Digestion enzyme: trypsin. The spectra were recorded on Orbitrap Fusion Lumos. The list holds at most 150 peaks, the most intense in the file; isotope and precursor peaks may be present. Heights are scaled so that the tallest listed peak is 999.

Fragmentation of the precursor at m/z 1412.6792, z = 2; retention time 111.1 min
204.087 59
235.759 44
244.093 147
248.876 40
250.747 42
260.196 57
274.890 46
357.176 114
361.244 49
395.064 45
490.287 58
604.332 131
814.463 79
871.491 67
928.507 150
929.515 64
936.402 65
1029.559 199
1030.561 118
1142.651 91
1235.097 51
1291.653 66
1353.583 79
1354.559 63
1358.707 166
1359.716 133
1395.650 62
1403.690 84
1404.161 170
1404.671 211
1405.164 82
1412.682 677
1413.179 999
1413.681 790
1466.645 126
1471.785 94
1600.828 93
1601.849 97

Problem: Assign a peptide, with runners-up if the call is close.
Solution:
1) NELFTDSEC(cam)KEISEITGGPINETLK | 99%

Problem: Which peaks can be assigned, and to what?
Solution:
  260.20 y2
  361.24 y3
  490.29 y4
  604.33 y5
  814.46 y7
  871.49 y8
  928.51 y9
  1029.56 y10
  1142.65 y11
  1358.71 y13
  1471.79 y14
  1600.83 y15
  244.09 b2
  357.18 b3
  936.40 b8
  1353.58 b11
  1466.65 b12
  1403.69 p-H2O²⁺
  1404.16 p-NH3²⁺
  1412.68 p²⁺
  929.52 y9+i
  1030.56 y10+i
  1359.72 y13+i
  1404.67 p-NH3²⁺+i
  1405.16 p-NH3²⁺+2i
  1413.18 p²⁺+i
  1413.68 p²⁺+2i

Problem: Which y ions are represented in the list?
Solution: y2, y3, y4, y5, y7, y8, y9, y10, y11, y13, y14 and y15.